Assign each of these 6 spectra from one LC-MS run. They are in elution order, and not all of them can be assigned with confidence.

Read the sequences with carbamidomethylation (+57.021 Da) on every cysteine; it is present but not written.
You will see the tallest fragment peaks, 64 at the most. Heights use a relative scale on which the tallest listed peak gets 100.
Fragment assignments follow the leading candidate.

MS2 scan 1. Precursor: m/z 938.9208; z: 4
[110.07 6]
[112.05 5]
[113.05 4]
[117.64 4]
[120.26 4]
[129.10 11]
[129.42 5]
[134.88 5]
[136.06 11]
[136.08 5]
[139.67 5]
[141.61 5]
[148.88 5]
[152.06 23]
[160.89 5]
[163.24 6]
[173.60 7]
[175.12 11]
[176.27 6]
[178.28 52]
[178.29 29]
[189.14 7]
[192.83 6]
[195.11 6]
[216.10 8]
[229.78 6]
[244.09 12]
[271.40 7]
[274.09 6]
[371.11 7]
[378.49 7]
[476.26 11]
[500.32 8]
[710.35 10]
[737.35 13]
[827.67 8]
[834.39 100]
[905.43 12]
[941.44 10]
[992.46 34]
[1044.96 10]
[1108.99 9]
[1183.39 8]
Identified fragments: 110.07 = H immonium | 136.08 = Y immonium | 175.12 = y1+ | 216.10 = a2+ | 244.09 = b2+ | 710.35 = internal PNKQNQ | 737.35 = y7+ | 834.39 = y8+ | 905.43 = y9+ | 992.46 = y10+
Best candidate: NEASATHCIACQYPNKQNQPTSCVSAPASSETSR picked at isotope +1
Confidence: 50%
Runners-up: something else [50%]
Observed mass: 3751.654 Da (M+1 peak)

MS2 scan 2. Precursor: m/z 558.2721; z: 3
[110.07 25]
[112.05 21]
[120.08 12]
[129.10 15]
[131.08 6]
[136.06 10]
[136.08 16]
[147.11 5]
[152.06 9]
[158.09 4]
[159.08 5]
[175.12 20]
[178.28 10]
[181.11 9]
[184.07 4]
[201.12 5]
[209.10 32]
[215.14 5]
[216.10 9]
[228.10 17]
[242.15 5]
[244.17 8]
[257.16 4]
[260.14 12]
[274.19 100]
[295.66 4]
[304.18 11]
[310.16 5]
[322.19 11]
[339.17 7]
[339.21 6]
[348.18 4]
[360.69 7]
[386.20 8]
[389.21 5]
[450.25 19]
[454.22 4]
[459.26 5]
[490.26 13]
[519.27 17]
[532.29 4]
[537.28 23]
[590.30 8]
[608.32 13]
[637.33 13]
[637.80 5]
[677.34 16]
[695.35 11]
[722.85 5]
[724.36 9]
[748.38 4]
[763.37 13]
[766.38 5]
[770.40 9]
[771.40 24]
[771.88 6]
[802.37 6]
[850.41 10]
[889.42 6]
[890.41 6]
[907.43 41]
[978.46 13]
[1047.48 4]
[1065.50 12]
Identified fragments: 110.07 = H immonium | 120.08 = F immonium | 131.08 = internal SA-CO | 158.09 = y1-NH3+ | 159.08 = internal SA | 175.12 = y1+ | 181.11 = a2+ | 209.10 = b2+ | 216.10 = internal QS | 242.15 = internal LQ | 257.16 = y2-NH3+ | 260.14 = b5-H2O++ | 274.19 = y2+ | 295.66 = b6-H2O++ | 304.18 = b3-H2O+ | 322.19 = b3+ | 339.17 = b7-H2O++ | 348.18 = b7++ | 389.21 = y3+ | 450.25 = b4+ | 454.22 = y9++ | 490.26 = y4+ | 519.27 = b5-H2O+ | 537.28 = b5+ | 590.30 = b6-H2O+ | 608.32 = b6+ | 637.33 = y5+ | 677.34 = b7-H2O+ | 695.35 = b7+ | 748.38 = b8-H2O+ | 763.37 = y7+ | 766.38 = b8+ | 850.41 = y8+ | 889.42 = y9-H2O+ | 890.41 = y9-NH3+ | 907.43 = y9+ | 978.46 = y10+ | 1047.48 = y11-H2O+ | 1065.50 = y11+
Best candidate: HALQSASAGSGS[Dehydrated]FTDVR
Confidence: 50%
Runners-up: HALQSASAGS[Dehydrated]GSFTDVR [25%]; something else [25%]
The site of the modification is ambiguous.
Observed mass: 1671.794 Da

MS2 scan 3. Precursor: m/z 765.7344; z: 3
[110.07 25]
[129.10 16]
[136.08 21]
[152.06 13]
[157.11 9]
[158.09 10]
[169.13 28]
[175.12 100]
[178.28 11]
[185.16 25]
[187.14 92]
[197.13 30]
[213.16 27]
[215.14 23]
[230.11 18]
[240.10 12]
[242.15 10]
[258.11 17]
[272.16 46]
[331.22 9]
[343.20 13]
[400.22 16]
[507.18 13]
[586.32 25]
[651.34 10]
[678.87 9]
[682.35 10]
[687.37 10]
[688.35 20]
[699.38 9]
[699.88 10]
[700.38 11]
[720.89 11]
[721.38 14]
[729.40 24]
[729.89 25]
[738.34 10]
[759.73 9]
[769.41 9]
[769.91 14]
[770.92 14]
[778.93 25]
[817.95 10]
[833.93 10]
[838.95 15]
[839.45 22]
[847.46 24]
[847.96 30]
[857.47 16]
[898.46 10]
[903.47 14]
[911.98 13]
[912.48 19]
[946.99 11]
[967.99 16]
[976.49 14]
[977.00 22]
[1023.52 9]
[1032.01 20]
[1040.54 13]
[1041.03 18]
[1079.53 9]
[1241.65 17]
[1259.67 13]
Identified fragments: 110.07 = H immonium | 157.11 = y1-H2O+ | 158.09 = y1-NH3+ | 175.12 = y1+ | 187.14 = a2+ | 197.13 = b2-H2O+ | 215.14 = b2+ | 230.11 = internal QE-CO | 240.10 = internal QE-H2O | 242.15 = internal LQ | 258.11 = internal QE | 272.16 = internal TVA | 331.22 = y2+ | 343.20 = b3+ | 400.22 = internal TVAQ | 678.87 = y11++ | 720.89 = y12-NH3++ | 721.38 = y12-NH3++ isotope | 729.40 = y12++ | 729.89 = y12++ isotope | 738.34 = b6+ | 759.73 = precursor-NH3+++ | 778.93 = y13++ | 838.95 = y14-NH3++ | 839.45 = y14-NH3++ isotope | 847.46 = y14++ | 847.96 = y14++ isotope | 903.47 = y15-NH3++ | 911.98 = y15++ | 912.48 = y15++ isotope | 967.99 = y16-NH3++ | 976.49 = y16++ | 977.00 = y16++ isotope | 1032.01 = y17-NH3++ | 1040.54 = y17++ | 1041.03 = y17++ isotope
Best candidate: TLQEEHVTVAQLREEAERR picked at isotope +1
Confidence: 99%
Runners-up: none found
Modifications: none
Monoisotopic mass: 2293.1775 Da
Source protein: Plectin (Plec, Q9QXS1)
Position in protein: 1740-1758
Observed mass: 2294.181 Da (M+1 peak)

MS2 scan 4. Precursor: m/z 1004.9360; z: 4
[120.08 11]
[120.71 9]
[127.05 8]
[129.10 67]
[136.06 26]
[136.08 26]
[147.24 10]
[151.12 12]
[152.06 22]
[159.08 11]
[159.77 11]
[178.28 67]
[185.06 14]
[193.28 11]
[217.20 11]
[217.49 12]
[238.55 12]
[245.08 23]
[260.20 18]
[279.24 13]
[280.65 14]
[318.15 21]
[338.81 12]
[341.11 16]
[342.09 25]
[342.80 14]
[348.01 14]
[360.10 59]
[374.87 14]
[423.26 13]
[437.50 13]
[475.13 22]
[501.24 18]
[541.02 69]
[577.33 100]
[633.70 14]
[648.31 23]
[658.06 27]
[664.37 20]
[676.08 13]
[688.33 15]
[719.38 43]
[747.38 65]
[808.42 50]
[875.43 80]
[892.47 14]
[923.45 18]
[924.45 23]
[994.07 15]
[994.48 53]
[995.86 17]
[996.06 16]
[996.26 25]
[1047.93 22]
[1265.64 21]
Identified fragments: 120.08 = F immonium | 129.10 = y1-H2O+ | 136.08 = Y immonium | 260.20 = y2+ | 318.15 = internal PGY | 342.09 = internal DDE-H2O | 360.10 = internal DDE | 423.26 = y3+ | 475.13 = internal DDED | 501.24 = b4+ | 577.33 = y5+ | 648.31 = b5+ | 664.37 = y6+ | 688.33 = b12++ | 719.38 = a6+ | 747.38 = b6+ | 808.42 = y8+ | 875.43 = b7+ | 923.45 = y9+ | 924.45 = y9+ isotope | 994.48 = y10+ | 1265.64 = y13+
Best candidate: TRNEFVQKGEADDEDDDEDGQDNQGTLADGSSPGYLK picked at isotope +1
Confidence: 85%
Runners-up: something else [15%]
Modifications: none
Monoisotopic mass: 4014.7111 Da
Source protein: Protein polybromo-1 (Pbrm1, Q8BSQ9)
Position in protein: 147-183
Observed mass: 4015.715 Da (M+1 peak)

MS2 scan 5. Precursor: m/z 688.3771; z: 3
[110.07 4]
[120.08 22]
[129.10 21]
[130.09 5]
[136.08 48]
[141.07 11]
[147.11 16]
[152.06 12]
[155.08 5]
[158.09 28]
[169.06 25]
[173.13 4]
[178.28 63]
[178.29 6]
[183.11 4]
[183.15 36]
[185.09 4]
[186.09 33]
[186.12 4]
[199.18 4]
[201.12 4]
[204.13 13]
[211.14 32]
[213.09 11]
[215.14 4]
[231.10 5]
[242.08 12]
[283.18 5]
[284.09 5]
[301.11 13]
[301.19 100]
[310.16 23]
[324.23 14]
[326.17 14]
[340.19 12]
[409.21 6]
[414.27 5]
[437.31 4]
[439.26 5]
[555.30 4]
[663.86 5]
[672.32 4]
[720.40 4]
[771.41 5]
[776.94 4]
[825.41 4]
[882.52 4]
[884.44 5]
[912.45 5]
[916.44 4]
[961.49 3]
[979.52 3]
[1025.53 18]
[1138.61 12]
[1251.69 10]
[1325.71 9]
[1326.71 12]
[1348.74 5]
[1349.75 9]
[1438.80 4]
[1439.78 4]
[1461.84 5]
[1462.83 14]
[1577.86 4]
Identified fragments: 110.07 = H immonium | 129.10 = y1-H2O+ | 130.09 = y1-NH3+ | 136.08 = Y immonium | 147.11 = y1+ | 158.09 = a2+ | 169.06 = b2-NH3+ | 186.09 = b2+ | 186.12 = y2-H2O+ | 204.13 = y2+ | 283.18 = y3-H2O+ | 284.09 = b3-NH3+ | 301.11 = b3+ | 301.19 = y3+ | 324.23 = internal PIL | 326.17 = internal DPI | 414.27 = y4+ | 437.31 = internal PILI | 439.26 = internal DPIL | 555.30 = internal SLK[Biotin] | 720.40 = b7-NH3+ | 771.41 = y7+ | 1325.71 = y10+ | 1326.71 = y10+ isotope
Best candidate: NADPILISLK[Biotin]HGYIPGK picked at isotope +1
Confidence: 90%
Runners-up: none found
Modifications: biotinylation on K10
Monoisotopic mass: 2061.1081 Da
Source protein: Coronin-1C (Coro1c, Q9WUM4)
Position in protein: 382-398
Observed mass: 2062.109 Da (M+1 peak)

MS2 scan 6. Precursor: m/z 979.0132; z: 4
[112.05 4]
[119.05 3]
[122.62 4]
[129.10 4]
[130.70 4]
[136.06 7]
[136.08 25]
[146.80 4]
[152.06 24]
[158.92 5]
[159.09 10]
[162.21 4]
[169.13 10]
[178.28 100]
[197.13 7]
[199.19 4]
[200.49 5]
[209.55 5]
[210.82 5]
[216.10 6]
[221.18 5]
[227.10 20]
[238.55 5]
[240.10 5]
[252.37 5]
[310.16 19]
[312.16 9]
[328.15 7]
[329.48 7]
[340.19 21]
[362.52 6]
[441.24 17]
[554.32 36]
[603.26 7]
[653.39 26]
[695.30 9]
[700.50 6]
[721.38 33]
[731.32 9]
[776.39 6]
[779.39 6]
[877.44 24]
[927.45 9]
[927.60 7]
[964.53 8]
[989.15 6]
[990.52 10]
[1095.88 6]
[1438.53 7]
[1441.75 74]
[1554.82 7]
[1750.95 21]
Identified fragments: 312.16 = internal PVD | 328.15 = b3+ | 340.19 = internal PEL | 441.24 = b4+ | 554.32 = b5+ | 603.26 = internal PSTSTE | 653.39 = b6+ | 721.38 = y11++ | 776.39 = y7+ | 877.44 = y8+ | 964.53 = b9+ | 990.52 = y9+ | 1441.75 = y11+ | 1554.82 = y12+ | 1750.95 = y14+
Best candidate: TPELIVPVDPELQPSTSTEQPVIPK[Biotin]LTSQVTEGR picked at isotope +1
Confidence: 35%
Runners-up: something else [65%]
Observed mass: 3912.024 Da (M+1 peak)

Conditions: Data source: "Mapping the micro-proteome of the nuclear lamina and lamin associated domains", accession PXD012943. Taxon: Mus musculus. Nuclei isolated, lysed in urea, trypsin digested, biotinylated peptides enriched with anti-biotin antibody (BioSITe), C18 desalted; nanoLC-MS/MS on Orbitrap Fusion Lumos, 95 min gradient, HCD. Protease for the digest: trypsin. Note that fragmentation was by HCD.